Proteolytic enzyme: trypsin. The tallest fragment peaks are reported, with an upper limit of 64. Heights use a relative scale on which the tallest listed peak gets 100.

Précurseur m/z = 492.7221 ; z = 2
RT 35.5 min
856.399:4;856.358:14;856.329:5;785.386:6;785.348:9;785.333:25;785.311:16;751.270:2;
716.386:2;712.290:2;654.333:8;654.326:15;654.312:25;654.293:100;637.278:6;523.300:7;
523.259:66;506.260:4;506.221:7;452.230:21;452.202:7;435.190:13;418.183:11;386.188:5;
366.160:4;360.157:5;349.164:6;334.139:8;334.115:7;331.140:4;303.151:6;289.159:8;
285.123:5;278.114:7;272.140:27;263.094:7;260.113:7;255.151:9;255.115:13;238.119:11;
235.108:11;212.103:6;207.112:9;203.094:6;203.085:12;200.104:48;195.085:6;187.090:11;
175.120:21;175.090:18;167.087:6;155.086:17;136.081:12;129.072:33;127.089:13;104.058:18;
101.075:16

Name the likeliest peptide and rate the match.
#1 GAAMMAYNR | 0.99

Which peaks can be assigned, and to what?
175.120 → y1
200.104 → b3
272.140 → y2-NH3
289.159 → y2
303.151 → a4
331.140 → b4
452.230 → y3
523.259 → y4
637.278 → y5-NH3
654.312 → y5
785.348 → y6

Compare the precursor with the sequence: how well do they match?
The calculated value is m/z 492.7231, and the resulting error is -2.1 ppm.

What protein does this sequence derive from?
Pyruvate ferredoxin oxidoreductase (porC, A0AB36S2Q1, Helicobacter pylori), residues 44 to 52; number of other genes with the same peptide: 7.

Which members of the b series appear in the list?
b3 and b4.